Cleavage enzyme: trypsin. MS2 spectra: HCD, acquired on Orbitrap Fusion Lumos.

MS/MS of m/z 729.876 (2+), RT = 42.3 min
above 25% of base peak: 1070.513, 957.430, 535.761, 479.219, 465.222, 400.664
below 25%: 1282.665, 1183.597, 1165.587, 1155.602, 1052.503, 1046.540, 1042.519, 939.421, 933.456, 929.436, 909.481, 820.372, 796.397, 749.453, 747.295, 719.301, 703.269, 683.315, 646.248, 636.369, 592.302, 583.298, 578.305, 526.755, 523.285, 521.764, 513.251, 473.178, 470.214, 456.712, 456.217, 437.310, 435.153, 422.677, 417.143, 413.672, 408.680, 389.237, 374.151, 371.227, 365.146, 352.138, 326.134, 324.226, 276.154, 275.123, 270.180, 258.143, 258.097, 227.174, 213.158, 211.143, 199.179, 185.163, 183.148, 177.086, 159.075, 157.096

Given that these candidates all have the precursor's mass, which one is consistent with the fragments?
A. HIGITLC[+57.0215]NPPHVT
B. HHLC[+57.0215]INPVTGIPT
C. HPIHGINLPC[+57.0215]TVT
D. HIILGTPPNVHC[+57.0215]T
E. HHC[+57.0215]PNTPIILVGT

Result: E, HHC[+57.0215]PNTPIILVGT. b and y ions that find a matching peak: 0 for A, 1 for B, 0 for C, 0 for D and 16 for E.

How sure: 99%
Assignments: 177.086: y2, 276.154: y3, 389.237: y4, 275.123: b2, 435.153: b3, 646.248: b5, 747.295: b6, 374.151: b6 2+, 422.677: b7 2+, 957.430: b8, 479.219: b8 2+, 1070.513: b9, 535.761: b9 2+, 1183.597: b10, 592.302: b10 2+, 1282.665: b11, 159.075: y2-H2O, 258.143: y3-H2O, 371.227: y4-H2O, 417.143: b3-H2O, 365.146: b6-H2O 2+, 413.672: b7-H2O 2+, 939.421: b8-H2O, 470.214: b8-H2O 2+, 1052.503: b9-H2O, 526.755: b9-H2O 2+, 1165.587: b10-H2O, 583.298: b10-H2O 2+, 719.301: a6, 929.436: a8, 1042.519: a9, 1155.602: a10, 157.096: internal VG, 183.148: internal PI-CO, 185.163: internal LV-CO, 199.179: internal II-CO, 211.143: internal PI, 213.158: internal LV, 227.174: internal II, 270.180: internal LVG, 324.226: internal PII, 437.310: internal PIIL, 473.178: internal C[+57.0215]PNT, 523.285: internal PNTPI, 636.369: internal PNTPII